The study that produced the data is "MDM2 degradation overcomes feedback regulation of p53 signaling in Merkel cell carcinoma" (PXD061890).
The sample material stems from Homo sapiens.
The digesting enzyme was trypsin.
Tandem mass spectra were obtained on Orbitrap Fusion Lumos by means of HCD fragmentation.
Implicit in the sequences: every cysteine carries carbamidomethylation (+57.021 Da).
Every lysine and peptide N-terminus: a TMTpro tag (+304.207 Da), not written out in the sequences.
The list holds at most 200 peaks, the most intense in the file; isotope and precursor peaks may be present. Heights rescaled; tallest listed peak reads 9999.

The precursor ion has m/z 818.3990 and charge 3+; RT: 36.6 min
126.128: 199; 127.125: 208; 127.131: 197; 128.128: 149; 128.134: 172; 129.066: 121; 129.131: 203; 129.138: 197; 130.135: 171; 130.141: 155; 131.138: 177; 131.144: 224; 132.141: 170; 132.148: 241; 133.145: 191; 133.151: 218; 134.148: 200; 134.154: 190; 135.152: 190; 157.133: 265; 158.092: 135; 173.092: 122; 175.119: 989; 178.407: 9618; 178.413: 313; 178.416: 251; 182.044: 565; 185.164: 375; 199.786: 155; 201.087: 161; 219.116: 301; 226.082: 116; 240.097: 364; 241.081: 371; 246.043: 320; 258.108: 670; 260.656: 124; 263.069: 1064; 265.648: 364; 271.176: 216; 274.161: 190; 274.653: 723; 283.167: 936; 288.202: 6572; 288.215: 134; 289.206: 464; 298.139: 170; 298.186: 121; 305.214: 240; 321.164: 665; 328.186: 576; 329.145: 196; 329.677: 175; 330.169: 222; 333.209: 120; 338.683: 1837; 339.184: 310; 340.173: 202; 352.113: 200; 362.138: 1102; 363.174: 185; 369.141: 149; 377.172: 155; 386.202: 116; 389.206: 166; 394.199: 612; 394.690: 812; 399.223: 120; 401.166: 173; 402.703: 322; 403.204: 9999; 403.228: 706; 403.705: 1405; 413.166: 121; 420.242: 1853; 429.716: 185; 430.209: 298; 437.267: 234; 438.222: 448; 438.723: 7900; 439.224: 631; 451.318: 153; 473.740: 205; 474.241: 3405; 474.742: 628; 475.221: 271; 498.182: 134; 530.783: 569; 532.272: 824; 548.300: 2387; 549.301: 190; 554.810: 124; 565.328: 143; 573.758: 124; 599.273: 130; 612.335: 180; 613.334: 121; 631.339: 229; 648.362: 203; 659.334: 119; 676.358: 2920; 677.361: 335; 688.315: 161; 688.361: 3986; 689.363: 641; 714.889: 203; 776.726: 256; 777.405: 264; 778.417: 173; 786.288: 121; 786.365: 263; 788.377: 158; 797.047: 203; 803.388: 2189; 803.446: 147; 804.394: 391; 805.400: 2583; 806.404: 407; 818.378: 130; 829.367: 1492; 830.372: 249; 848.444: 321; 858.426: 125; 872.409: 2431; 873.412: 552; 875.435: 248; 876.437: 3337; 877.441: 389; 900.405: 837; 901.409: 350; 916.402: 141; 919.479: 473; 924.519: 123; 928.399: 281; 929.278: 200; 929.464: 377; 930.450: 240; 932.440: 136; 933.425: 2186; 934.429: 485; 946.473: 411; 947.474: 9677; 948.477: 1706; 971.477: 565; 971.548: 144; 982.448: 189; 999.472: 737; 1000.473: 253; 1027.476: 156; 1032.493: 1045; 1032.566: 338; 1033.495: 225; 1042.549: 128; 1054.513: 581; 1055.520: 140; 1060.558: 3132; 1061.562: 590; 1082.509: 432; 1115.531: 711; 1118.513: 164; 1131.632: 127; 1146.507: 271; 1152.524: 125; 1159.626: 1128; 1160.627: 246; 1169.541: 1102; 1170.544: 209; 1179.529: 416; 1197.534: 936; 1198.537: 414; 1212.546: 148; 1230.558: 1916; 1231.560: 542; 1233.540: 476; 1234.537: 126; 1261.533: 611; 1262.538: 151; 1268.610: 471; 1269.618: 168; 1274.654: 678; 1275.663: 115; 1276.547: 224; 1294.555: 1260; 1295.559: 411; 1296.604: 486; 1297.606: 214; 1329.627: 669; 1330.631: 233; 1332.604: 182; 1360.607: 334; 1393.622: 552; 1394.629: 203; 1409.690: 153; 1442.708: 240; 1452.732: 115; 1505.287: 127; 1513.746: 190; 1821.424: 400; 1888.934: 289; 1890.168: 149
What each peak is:
- 175.119: y1+
- 288.202: y2+
- 403.228: y3+
- 532.272: y4+
- 631.339: y5+
- 688.361: y6+
- 803.388: y7+
- 1179.529: y10+
- 1294.555: y11+
- 1393.622: y12+
- 420.242: b1+
- 548.300: b2+
- 676.358: b3+
- 805.400: b4+
- 876.437: b5+
- 947.474: b6+
- 1060.558: b7+
- 1159.626: b8+
- 1274.654: b9+
- 158.092: y1-NH3+
- 271.176: y2-NH3+
- 386.202: y3-NH3+
- 786.365: y7-NH3+
- 900.405: y8-NH3+
- 999.472: y9-NH3+
- 1276.547: y11-H2O+
- 688.315: y12-H2O++
- 659.334: b3-NH3+
- 788.377: b4-NH3+
- 858.426: b5-H2O+
- 929.464: b6-H2O+
- 930.450: b6-NH3+
- 1042.549: b7-H2O+
- 648.362: a3+
- 777.405: a4+
- 848.444: a5+
- 919.479: a6+
- 1032.566: a7+
- 1131.632: a8+
- 173.092: int EA-CO
- 201.087: int EA
- 240.097: int QE-H2O
- 258.108: int QE
- 328.186: int LVD
- 329.145: int QEA
- 399.223: int ALVD
- 401.166: int DGVE
- 305.214: cleaved tag
- 126.128: reporter
- 127.125: reporter
- 127.131: reporter
- 128.128: reporter
- 128.134: reporter
- 129.131: reporter
- 129.138: reporter
- 130.135: reporter
- 130.141: reporter
- 131.138: reporter
- 131.144: reporter
- 132.141: reporter
- 132.148: reporter
- 133.145: reporter
- 133.151: reporter
- 134.148: reporter
- 134.154: reporter
- 135.152: reporter
- 289.206: y2+ isotope
- 549.301: b2+ isotope
- 677.361: b3+ isotope
- 689.363: y6+ isotope
- 804.394: y7+ isotope
- 806.404: b4+ isotope
- 877.441: b5+ isotope
- 901.409: y8-NH3+ isotope
- 948.477: b6+ isotope
- 1000.473: y9-NH3+ isotope
- 1061.562: b7+ isotope
- 1160.627: b8+ isotope
- 1275.663: b9+ isotope
- 1295.559: y11+ isotope
- 1394.629: y12+ isotope
Proposed sequence: DQQEAALVDM(diox)VNDGVEDLR
Posterior probability: 90%
Modifications: dioxidation on M10
Formula: C94[13C]7H166N26[15N]2O40S
Monoisotopic mass: 2452.1712 Da
Mass error: +1.6 ppm
Explained intensity: 45%
Bond coverage: 16 of 18
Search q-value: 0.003
Protein: Glutathione S-transferase P (GSTP1, P09211)
Species: Homo sapiens
Observed mass: 2452.175 Da
Stretches of unproven order: M10-N12